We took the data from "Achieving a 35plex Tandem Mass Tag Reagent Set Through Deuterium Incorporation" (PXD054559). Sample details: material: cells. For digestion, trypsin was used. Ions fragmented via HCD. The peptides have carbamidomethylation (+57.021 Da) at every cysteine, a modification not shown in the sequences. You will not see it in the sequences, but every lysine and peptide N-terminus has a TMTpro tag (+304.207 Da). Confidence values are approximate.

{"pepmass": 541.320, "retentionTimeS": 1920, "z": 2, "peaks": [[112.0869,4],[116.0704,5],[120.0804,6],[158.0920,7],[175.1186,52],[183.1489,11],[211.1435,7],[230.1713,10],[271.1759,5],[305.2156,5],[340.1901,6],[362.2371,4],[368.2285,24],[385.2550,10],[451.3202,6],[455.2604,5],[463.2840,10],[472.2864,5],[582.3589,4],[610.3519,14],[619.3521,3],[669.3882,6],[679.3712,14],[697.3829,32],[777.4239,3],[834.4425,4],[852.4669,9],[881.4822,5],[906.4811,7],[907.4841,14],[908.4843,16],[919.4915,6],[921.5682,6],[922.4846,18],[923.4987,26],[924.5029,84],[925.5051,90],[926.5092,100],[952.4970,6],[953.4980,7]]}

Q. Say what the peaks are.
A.
y_1+ +R: 175.1186
y_3+ +PL: 385.2550
y_4+ +S: 472.2864
y_5+ +F: 619.3521
b_1+ +G: 362.2371
b_2+ +T: 463.2840
b_3+ +F: 610.3519
b_4+ +S: 697.3829
y_1-NH3+: 158.0920
y_2-NH3+: 271.1759
y_3-NH3+: 368.2285
y_4-NH3+: 455.2604
b_4-H2O+: 679.3712
a_3+: 582.3589
a_4+: 669.3882
immonium R-NH3: 112.0869
immonium F: 120.0804
whole tag: 305.2156

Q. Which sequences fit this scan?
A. GTFSPLR
Chance of being right: 99%
Close rivals: -

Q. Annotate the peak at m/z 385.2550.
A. The m/z 385.2550 peak is y_3+, meaning the last 3 residues (PLR), charge 1+.

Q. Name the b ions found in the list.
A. b1, b2, b3 and b4.

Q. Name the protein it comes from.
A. Slit homolog 2 protein (SLIT2, O94813), residues 414 to 420.

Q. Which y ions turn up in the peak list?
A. y1, y3, y4 and y5.